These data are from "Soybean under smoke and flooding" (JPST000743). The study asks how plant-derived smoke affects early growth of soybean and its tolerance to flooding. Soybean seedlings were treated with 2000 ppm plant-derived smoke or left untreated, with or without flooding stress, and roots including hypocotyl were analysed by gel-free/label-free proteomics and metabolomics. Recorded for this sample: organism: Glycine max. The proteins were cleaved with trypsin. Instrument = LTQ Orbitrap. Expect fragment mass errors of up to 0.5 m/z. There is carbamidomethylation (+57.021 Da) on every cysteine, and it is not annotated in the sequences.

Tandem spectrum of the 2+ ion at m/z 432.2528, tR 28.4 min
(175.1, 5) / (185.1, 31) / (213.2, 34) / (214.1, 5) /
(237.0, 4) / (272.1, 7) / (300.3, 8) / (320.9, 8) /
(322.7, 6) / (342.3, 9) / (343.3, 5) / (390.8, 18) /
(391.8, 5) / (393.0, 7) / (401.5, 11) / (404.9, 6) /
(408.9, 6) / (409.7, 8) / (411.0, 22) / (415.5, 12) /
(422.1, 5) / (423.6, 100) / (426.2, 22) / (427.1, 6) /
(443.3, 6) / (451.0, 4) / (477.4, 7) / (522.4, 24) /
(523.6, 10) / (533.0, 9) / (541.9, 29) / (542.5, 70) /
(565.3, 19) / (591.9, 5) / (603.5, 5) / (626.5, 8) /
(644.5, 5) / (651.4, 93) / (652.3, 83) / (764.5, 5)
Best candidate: VLETFVR [95%]
Theoretical neutral mass: 862.4913 Da | Error: -0.2 ppm | Intensity explained: 42% | Cleavages seen: 5 of 6 | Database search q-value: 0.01 | Measured neutral mass: 862.491 Da | Stretches of unproven order: F5-V6
Ion assignments: 175.1 y1 | 522.4 y4 | 651.4 y5 | 764.5 y6 | 213.2 b2 | 342.3 b3 | 443.3 b4 | 185.1 a2 | 423.6 precursor-H2O²⁺